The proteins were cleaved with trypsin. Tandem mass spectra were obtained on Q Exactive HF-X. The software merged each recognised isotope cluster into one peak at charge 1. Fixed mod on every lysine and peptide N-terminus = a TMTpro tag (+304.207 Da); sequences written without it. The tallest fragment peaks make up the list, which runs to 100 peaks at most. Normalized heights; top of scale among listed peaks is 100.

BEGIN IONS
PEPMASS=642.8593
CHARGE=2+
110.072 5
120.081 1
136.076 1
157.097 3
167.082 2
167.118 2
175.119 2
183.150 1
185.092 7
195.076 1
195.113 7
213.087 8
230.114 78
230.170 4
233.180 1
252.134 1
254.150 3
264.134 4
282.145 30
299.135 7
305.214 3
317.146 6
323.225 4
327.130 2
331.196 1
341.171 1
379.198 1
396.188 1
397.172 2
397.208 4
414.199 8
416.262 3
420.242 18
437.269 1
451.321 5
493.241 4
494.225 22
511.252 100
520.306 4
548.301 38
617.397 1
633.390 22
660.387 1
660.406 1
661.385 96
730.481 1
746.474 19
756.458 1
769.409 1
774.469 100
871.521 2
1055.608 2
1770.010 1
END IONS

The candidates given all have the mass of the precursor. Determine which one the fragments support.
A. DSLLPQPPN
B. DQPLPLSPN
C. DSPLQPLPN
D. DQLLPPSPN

Candidate D: DQLLPPSPN. Matched b and y ions: 3 for A, 5 for B, 3 for C and 10 for D.

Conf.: very high, 99%
Explained peaks: 511.25 y5 | 774.47 b4 | 661.39 b3 | 230.11 y2 | 548.30 b2 | 282.15 PPS internal | 633.39 a3 | 494.23 y5-NH3 | 746.47 a4 | 420.24 b1 | 414.20 y4 | 213.09 y2-NH3 | 195.11 PP internal | 299.14 y3-H2O | 185.09 PS internal | 317.15 y3 | 493.24 y5-H2O | 264.13 PPS-H2O internal | 520.31 a2 | 305.21 intact tag | 157.10 PS-CO internal | 1055.61 b7 | 167.12 PP-CO internal | 397.17 y4-NH3 | 167.08 PS-H2O internal | 871.52 b5 | 396.19 y4-H2O | 756.46 b4-H2O | 379.20 PPSP internal